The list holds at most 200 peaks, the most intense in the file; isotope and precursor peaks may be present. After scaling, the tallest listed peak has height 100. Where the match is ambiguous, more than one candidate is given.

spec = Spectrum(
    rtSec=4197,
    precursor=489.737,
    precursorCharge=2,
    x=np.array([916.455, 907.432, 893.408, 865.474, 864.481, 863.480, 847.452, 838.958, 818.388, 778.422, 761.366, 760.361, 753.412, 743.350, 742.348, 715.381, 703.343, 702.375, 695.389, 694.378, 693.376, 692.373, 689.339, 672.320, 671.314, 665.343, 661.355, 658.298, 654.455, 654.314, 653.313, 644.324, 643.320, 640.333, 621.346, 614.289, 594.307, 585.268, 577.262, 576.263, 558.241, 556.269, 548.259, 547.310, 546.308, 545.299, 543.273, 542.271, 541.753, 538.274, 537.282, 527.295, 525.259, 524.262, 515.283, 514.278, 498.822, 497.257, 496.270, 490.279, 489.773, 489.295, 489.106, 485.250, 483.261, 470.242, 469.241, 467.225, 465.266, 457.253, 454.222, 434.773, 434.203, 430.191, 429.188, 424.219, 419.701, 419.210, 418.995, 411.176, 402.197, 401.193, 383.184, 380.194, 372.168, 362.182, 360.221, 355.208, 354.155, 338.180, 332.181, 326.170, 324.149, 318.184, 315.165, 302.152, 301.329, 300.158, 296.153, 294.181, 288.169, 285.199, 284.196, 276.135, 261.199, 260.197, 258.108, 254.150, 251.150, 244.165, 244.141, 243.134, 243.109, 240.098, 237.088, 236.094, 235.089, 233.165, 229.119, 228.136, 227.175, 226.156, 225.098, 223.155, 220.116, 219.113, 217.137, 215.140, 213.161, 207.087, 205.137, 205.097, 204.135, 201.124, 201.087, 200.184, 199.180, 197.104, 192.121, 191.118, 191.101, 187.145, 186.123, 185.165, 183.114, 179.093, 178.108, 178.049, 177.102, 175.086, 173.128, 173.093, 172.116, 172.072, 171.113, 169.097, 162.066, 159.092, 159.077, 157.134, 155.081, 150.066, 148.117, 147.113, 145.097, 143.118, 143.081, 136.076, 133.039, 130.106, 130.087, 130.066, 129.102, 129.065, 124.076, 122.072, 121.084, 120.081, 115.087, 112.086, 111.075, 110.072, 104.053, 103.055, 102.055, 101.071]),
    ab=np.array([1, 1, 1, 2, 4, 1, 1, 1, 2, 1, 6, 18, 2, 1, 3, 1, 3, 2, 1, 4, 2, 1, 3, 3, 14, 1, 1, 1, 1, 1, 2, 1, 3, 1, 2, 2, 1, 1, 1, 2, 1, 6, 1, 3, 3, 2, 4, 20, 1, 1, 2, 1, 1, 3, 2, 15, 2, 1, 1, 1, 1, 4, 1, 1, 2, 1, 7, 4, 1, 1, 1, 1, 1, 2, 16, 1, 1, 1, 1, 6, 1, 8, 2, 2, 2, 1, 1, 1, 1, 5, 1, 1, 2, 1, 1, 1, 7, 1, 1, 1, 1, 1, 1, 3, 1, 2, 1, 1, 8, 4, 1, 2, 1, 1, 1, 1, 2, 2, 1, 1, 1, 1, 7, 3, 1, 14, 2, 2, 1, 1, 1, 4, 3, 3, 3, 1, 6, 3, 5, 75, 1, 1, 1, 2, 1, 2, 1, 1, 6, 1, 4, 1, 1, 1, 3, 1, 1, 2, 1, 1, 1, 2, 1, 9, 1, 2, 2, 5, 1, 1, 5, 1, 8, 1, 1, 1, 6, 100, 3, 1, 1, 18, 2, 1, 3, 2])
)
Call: AFGFSHLEA, leaning
Assigned peaks: 102.055 = imm E, 110.072 = imm H, 111.075 = imm H isotope, 120.081 = imm F, 121.084 = imm F isotope, 177.102 = internal-FG-28, 191.118 = a2, 192.121 = a2 isotope, 197.104 = internal-SH-28, 201.087 = y2-18, 205.097 = internal-FG, 207.087 = internal-SH-18, 215.140 = internal-LE-28, 219.113 = b2, 220.116 = b2 isotope, 223.155 = internal-HL-28, 225.098 = internal-SH, 243.134 = internal-LE, 251.150 = internal-HL, 276.135 = b3, 324.149 = b6^2+, 332.181 = y3, 338.180 = internal-SHL, 354.155 = internal-FSH-18, 362.182 = internal-HLE-18, 372.168 = internal-FSH, 380.194 = internal-HLE, 429.188 = internal-GFSH, 430.191 = internal-GFSH isotope, 454.222 = y8^2+, 467.225 = internal-SHLE, 469.241 = y4, 470.242 = y4 isotope, 485.250 = internal-FSHL, 556.269 = y5, 703.343 = y6, 742.348 = y7-18, 743.350 = y7-18 isotope, 760.361 = y7, 761.366 = y7 isotope, 907.432 = y8

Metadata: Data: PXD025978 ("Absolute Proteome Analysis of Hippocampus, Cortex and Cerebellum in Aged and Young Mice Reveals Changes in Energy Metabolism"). Organism of origin: Mus musculus. Recorded for this sample: strain: C57BL/10J; extract: SDS lysate, MED FASP LysC and trypsin digest. Enzyme used for proteolysis: trypsin. Instrument: Q Exactive HF (fragmentation by HCD).